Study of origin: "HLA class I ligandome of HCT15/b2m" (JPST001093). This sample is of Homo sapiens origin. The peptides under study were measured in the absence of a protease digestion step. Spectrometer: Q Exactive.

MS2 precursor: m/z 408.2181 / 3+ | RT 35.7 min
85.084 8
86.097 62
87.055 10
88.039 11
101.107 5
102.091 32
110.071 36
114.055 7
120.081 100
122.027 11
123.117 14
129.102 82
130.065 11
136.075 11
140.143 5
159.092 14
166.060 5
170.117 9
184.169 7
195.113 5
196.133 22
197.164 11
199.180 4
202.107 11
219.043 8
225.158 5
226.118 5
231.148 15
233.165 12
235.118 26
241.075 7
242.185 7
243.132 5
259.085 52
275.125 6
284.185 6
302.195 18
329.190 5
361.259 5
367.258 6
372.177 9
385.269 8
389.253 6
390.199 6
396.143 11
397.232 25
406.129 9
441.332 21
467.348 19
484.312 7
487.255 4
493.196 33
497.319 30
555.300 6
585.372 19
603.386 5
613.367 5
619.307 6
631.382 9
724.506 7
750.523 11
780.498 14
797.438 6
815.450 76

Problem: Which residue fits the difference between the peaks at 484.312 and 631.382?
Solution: It works out to 147.070, which fits phenylalanine (F) (residue mass 147.068).

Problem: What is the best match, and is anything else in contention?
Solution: KLLEFVPHHC, 99%

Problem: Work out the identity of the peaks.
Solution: 122.03 y1 +C; 259.09 y2 +H; 396.14 y3 +H; 493.20 y4 +P; 242.19 b2 +KL; 484.31 b4 +LE; 631.38 b5 +F; 241.08 y2-18; 225.16 b2-17; 613.37 b5-18; 101.11 a1; 603.39 a5; 372.18 internal PHH; 390.20 internal LEF; 86.10 imm. L/I; 110.07 imm. H; 120.08 imm. F

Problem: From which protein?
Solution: Conserved oligomeric Golgi complex subunit 2 (COG2, Q14746), residues 278 to 287.

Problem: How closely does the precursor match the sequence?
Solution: Expected m/z 408.2182; deviation -0.3 ppm.

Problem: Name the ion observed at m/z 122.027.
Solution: Peak at m/z 122.027, assigned y1: the last residue (C), charge 1+.

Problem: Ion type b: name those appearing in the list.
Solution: b2, b4 and b5.